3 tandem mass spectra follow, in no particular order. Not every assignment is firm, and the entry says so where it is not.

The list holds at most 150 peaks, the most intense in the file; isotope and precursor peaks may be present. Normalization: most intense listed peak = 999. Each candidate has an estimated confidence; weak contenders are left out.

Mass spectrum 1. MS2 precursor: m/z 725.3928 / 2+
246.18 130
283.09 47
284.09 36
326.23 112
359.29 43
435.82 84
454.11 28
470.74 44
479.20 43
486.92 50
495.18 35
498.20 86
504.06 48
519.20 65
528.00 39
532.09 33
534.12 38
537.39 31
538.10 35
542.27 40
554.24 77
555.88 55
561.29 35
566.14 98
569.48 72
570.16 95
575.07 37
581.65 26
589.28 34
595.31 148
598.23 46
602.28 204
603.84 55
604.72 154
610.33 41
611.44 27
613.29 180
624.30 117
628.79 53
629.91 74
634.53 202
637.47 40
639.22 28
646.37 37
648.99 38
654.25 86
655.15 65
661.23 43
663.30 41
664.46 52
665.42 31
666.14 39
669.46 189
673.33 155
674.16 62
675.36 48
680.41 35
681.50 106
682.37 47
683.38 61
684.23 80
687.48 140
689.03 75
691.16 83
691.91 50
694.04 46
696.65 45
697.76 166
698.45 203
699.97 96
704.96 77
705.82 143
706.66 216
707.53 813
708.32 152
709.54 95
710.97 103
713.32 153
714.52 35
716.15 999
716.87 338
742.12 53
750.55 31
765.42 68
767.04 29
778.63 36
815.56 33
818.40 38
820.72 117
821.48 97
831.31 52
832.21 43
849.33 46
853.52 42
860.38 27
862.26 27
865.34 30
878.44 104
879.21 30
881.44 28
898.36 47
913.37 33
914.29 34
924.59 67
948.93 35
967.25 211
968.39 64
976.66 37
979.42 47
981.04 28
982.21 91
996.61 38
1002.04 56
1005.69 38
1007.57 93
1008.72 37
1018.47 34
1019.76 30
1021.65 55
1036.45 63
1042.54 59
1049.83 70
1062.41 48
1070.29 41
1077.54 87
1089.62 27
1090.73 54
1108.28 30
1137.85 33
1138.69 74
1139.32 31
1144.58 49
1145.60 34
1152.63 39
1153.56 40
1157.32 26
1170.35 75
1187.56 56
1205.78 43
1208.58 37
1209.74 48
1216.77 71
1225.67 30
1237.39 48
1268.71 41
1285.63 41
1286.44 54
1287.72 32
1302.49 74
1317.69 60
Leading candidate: QLLQM[+15.9949]FAQDLVK (0.90)
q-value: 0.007
Protein's organism: Ceratopteris richardii
Neutral mass: 1448.771 Da
Labelled peaks: y2 at 246.18; y3 at 359.29; y5 at 602.28; y6 at 673.33; y10 at 1208.58; y10++ at 604.72; y9-H2O at 1077.54; b5-NH3 at 613.29; b7-NH3 at 831.31; b10-NH3 at 1187.56; b11-H2O at 1285.63; parent-H2O++ at 716.15; y6 isotope at 674.16

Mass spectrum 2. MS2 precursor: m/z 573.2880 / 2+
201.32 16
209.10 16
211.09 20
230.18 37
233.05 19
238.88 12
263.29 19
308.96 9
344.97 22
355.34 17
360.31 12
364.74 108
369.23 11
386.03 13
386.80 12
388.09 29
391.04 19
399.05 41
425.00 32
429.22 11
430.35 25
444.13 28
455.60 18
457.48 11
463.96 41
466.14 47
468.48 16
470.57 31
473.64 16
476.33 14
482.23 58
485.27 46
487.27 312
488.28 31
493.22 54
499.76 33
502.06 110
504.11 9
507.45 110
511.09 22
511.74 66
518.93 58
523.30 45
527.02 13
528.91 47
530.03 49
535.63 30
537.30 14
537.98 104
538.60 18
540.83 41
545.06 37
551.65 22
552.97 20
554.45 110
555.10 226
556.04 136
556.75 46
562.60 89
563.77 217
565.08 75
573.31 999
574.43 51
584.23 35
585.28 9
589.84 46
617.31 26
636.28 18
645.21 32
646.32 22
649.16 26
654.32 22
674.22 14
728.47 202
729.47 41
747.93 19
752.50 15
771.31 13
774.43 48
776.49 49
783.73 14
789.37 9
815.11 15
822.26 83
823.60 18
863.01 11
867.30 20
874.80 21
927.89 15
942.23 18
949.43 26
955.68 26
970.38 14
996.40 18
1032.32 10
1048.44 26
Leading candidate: not identified
Neutral mass: 1144.561 Da

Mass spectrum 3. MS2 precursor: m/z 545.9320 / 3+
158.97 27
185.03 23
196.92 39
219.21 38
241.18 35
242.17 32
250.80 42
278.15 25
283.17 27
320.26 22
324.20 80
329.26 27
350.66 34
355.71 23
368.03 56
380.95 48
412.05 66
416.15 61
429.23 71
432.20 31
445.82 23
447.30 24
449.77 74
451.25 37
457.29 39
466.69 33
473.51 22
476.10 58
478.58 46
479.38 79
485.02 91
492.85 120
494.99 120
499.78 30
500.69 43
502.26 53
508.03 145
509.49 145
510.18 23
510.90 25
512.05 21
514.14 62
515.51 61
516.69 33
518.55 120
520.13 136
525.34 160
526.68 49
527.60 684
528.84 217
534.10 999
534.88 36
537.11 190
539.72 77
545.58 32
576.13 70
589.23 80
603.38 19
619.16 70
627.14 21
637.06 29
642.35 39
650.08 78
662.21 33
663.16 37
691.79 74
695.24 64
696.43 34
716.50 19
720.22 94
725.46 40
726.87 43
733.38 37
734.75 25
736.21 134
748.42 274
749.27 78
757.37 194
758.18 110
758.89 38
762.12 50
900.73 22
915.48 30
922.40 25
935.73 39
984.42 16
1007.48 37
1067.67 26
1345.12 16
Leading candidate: not identified
Neutral mass: 1634.774 Da

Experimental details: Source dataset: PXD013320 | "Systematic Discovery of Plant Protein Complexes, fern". The sample analysed here came from Ceratopteris richardii. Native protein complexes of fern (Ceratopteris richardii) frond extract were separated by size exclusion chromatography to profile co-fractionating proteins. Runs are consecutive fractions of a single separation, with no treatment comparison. The protease used was trypsin. Spectra were acquired on Orbitrap Fusion. Low-resolution MS/MS; allow 0.5 m/z on fragment masses.